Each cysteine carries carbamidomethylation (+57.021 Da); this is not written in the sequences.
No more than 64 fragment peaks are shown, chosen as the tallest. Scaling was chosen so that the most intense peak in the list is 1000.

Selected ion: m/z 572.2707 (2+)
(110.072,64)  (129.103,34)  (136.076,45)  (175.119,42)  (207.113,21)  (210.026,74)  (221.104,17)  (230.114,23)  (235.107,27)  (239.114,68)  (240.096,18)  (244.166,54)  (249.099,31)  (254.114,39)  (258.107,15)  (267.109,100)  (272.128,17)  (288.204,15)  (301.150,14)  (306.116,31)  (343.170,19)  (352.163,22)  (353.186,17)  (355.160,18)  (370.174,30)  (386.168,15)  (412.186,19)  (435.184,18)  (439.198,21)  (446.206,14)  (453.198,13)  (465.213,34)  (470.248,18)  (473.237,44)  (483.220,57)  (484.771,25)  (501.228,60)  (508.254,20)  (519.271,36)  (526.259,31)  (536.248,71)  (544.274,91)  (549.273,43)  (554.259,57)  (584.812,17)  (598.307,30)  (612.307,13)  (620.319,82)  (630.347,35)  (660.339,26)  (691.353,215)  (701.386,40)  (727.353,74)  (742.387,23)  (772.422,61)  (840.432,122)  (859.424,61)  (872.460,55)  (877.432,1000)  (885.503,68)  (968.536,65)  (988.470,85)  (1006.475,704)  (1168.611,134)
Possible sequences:
1) HEWATSWAR: 99%
Formula: C52H70N16O14
Calculated mass: 1142.5257 Da
Precursor error: +1.0 ppm
Share of listed intensity explained: 56%
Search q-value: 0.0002
Order taken from the database: S6-A8
Peak assignments: 110.072 is imm H, 175.119 is y1, 239.114 is a2, 249.099 is b2-H2O, 267.109 is b2, 446.206 is internal WATS, 519.271 is y4, 620.319 is y5, 691.353 is y6, 859.424 is y7-H2O, 877.432 is y7, 988.470 is y8-H2O, 1006.475 is y8

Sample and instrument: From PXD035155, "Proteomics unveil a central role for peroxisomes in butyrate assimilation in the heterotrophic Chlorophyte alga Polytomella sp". The biological material was derived from Polytomella sp. SAG 198.80. Sample conditions: strain: SAG 198.80; material: cells; medium: HBP medium with butyrate (1 gC/L); time: exponential growth phase. Proteins were proteolysed with trypsin. These spectra were measured on Q Exactive HF.